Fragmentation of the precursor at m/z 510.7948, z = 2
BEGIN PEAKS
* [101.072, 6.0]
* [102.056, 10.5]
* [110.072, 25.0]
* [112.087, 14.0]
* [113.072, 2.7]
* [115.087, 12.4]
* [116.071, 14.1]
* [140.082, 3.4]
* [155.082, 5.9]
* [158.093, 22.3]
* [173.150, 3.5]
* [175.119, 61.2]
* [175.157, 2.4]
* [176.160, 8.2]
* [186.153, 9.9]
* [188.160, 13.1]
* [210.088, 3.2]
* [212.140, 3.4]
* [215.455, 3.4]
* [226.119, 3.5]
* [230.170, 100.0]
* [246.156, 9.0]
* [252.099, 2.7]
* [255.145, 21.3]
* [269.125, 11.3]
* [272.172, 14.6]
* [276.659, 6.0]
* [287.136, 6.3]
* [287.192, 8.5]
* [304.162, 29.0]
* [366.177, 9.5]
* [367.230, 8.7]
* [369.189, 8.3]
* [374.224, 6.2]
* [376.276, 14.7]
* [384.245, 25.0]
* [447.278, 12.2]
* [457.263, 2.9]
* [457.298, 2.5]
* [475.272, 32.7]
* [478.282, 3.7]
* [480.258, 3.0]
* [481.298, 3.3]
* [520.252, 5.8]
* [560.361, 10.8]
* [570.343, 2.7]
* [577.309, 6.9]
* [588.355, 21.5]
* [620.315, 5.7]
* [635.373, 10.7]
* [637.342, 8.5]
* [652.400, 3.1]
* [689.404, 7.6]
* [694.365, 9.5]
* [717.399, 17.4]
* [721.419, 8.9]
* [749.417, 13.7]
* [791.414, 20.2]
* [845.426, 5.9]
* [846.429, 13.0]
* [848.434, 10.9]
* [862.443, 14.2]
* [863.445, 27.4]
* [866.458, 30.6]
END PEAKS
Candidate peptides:
#1 (+229.16)-PGPPGNPR: 80%
#2 something unlisted: 20%
Precursor neutral mass: 1019.575 Da
Marked peaks: 112.087 (immonium R-NH3); 158.093 (y1-NH3); 175.119 (y1); 230.170 (intact tag); 255.145 (y2-NH3); 269.125 (internal PGN); 272.172 (y2); 366.177 (internal PPGN); 369.189 (y3-NH3); 384.245 (b2); 481.298 (b3); 620.315 (y6-NH3); 635.373 (b5); 637.342 (y6); 694.365 (y7); 721.419 (a6); 749.417 (b6)

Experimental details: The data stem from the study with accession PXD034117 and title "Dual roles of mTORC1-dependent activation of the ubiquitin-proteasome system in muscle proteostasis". Species: Mus musculus. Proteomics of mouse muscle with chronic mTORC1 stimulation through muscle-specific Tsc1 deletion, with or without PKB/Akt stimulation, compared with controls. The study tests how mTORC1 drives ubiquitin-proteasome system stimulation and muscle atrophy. Recorded for this sample: material: skeletal muscle. Proteolytic enzyme: trypsin. Instrument of acquisition: Q Exactive HF.